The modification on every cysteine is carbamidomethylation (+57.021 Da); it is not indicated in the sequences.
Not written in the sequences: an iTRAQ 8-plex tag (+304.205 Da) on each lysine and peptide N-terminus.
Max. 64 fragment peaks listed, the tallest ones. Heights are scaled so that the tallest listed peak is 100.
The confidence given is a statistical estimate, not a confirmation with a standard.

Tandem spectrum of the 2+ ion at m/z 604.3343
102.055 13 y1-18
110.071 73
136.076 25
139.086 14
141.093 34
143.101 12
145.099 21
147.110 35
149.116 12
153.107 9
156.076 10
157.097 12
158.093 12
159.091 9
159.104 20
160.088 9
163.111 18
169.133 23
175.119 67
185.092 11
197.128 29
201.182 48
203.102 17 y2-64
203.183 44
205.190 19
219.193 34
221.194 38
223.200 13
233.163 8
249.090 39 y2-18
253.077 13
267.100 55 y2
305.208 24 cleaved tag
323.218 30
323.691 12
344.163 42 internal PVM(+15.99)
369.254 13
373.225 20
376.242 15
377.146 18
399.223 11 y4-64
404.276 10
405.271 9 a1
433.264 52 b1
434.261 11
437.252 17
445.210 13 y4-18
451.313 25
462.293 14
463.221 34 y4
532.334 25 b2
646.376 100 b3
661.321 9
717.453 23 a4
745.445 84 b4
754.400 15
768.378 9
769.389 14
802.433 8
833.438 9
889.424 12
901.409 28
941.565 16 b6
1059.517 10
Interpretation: QVNVPVM(+15.99)T (confidence 0.98)
PTMs: oxidation on M7
Calculated mass: 1206.6585 Da
Matched intensity: 36%
Measured neutral mass: 1206.654 Da

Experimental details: The sample analysed here came from Penaeus vannamei. Recorded for this sample: material: hepatopancreas; treatment: white spot syndrome virus infection; time: 12 h post infection. For digestion, trypsin was used. For these measurements the instrument was Q Exactive HF.